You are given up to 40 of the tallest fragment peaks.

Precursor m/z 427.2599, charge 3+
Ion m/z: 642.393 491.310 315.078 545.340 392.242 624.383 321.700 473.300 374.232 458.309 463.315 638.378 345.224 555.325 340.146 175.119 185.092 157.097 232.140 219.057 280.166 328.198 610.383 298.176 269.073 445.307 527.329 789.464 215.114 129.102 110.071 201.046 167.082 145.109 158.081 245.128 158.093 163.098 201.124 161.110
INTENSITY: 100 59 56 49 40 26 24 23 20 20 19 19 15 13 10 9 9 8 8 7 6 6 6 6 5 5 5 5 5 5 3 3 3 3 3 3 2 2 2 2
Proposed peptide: [iTRAQ8plex]-SVFPSLIGR, 0.99
Calculated monoisotopic mass: 1278.7603 Da
Error: -1.9 ppm
Explained intensity: 78%
Bond coverage: 8 of 8
Neutral mass: 1278.758 Da
Order taken from the database: none
Annotated peaks: y6 = 642.393, b2 = 491.310, y5 = 545.340, b1 = 392.242, y6-H2O = 624.383, y6 2+ = 321.700, b2-H2O = 473.300, y4 = 458.309, a2 = 463.315, b3 = 638.378, y3 = 345.224, y1 = 175.119, internal-PS = 185.092, internal-PS-CO = 157.097, y2 = 232.140, internal-PSL-H2O = 280.166, y3-NH3 = 328.198, a3 = 610.383, internal-PSL = 298.176, y5-H2O = 527.329, y7 = 789.464, y2-NH3 = 215.114, internal-PS-H2O = 167.082, internal-FP = 245.128, y1-NH3 = 158.093, internal-SL = 201.124

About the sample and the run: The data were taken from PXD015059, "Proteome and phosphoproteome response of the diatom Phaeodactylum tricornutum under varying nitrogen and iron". Sample source (organism): Phaeodactylum tricornutum. Experimental condition: material: cells; fraction: fraction 2. For these measurements the instrument was LTQ Orbitrap Velos.